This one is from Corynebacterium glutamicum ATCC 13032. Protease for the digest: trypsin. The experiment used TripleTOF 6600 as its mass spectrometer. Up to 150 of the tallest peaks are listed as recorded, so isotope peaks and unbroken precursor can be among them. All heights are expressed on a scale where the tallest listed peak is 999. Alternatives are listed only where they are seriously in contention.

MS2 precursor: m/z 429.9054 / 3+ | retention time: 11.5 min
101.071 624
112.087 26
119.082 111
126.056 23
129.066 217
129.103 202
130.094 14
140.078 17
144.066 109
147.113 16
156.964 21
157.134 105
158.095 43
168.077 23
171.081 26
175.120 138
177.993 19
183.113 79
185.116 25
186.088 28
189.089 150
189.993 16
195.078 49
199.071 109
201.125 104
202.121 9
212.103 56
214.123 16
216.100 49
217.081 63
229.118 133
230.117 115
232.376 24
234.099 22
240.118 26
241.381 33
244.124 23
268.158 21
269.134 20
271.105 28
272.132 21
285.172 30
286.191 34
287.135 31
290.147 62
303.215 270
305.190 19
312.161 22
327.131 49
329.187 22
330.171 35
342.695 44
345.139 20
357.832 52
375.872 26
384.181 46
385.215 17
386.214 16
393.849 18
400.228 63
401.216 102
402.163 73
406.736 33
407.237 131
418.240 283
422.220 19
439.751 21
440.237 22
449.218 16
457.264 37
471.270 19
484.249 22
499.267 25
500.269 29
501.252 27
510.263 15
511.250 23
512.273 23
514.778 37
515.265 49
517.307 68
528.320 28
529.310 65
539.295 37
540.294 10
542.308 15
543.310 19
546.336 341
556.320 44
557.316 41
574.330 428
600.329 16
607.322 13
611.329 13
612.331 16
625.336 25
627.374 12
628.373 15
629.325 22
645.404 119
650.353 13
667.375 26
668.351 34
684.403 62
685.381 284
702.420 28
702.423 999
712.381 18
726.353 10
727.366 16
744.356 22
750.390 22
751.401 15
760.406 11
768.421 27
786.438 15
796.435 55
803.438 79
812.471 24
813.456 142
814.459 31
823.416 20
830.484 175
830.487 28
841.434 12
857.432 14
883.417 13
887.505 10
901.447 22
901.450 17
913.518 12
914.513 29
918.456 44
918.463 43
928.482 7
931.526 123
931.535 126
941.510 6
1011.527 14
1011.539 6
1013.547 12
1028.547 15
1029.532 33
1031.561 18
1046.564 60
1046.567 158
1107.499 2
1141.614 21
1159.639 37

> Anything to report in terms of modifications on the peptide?
No modifications to list.

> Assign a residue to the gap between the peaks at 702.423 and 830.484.
Observed difference: 128.061. Matching residue: glutamine (Q). Residue mass: 128.059.

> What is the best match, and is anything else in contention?
1. GALDTQGVKDRK: 0.99

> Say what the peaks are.
a_2+: 101.07
imm(R-NH3): 112.09
b_2+: 129.07
y_1-H2O+: 129.10
y_1+: 147.11
int. QG: 186.09
int. DT-CO: 189.09
int. DT-H2O: 199.07
int. LD-CO: 201.13
int. DT: 217.08
int. LD: 229.12
y_2-NH3+: 286.19
int. TQG: 287.14
y_2+: 303.22
int. DTQ-H2O: 327.13
int. DTQ: 345.14
y_3-H2O+: 400.23
y_3-NH3+: 401.22
int. DTQG: 402.16
y_7-H2O++: 406.74
y_7-NH3++: 407.24
y_3+: 418.24
y_8-H2O++: 457.26
b_10-H2O++: 484.25
y_9-H2O++: 514.78
y_9-NH3++: 515.27
y_4-H2O+: 528.32
y_4-NH3+: 529.31
y_4+: 546.34
y_11-NH3++: 607.32
y_5-NH3+: 628.37
y_5+: 645.40
y_6-H2O+: 684.40
y_6+: 702.42
y_7-H2O+: 812.47
y_7-NH3+: 813.46
y_7-NH3+ M+1: 814.46
y_7+: 830.48
y_8-H2O+: 913.52
y_8-NH3+: 914.51
y_8+: 931.54
y_9-H2O+: 1028.55
y_9-NH3+: 1029.53
y_9+: 1046.56
b_11+: 1141.61
y_10+: 1159.64

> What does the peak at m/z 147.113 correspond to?
For m/z 147.113, the assignment is y_1+: the last residue (K), charge 1+.